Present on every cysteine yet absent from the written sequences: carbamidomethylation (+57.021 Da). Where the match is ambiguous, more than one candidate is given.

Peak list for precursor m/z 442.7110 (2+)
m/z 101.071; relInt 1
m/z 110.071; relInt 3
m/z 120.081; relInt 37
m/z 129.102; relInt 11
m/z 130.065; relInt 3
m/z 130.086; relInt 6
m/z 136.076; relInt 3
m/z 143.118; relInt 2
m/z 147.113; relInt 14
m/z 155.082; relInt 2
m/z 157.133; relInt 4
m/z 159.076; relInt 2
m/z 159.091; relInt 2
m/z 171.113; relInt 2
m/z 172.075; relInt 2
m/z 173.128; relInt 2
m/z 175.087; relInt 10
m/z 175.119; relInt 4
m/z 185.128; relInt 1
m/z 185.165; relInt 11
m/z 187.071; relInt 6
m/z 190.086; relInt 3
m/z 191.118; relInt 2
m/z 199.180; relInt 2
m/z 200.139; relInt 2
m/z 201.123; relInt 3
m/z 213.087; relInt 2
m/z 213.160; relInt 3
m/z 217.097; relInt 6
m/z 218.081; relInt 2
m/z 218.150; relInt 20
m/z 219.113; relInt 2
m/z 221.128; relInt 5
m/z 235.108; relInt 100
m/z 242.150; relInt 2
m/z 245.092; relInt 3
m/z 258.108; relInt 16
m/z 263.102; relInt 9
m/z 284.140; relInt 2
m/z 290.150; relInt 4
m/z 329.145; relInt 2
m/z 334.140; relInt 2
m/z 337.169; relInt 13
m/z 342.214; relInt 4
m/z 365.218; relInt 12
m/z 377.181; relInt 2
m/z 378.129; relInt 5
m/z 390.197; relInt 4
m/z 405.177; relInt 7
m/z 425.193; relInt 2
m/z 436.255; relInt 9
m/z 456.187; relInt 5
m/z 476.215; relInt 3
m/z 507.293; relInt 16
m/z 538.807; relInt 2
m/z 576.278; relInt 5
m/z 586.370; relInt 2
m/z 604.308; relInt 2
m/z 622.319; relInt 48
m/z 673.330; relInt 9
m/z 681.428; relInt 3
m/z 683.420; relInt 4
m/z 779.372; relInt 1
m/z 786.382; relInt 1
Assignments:
147.113  y1
218.150  y2
365.218  y3
436.255  y4
507.293  y5
622.319  y6
263.102  b2
378.129  b3
129.102  y1-H2O
130.086  y1-NH3
200.139  y2-H2O
201.123  y2-NH3
604.308  y6-H2O
245.092  b2-H2O
235.108  a2
159.076  internal DA-CO
187.071  internal DA
191.118  internal AF-CO
219.113  internal AF
258.108  internal DAA
290.150  internal AAF
334.140  internal FDA
405.177  internal FDAA
120.081  imm(F)
Candidate: DFDAAFAK
How sure: very high
Chemical formula: C41H57N9O13; Calculated monoisotopic mass: 883.4076 Da; Mass error: -0.2 ppm; Explained intensity: 71%; Bonds covered: 6 of 7; Observed mass: 883.407 Da; Order not shown by the fragments: D1-F2

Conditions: enzyme=trypsin. Measured on Orbitrap Exploris 480 (HCD).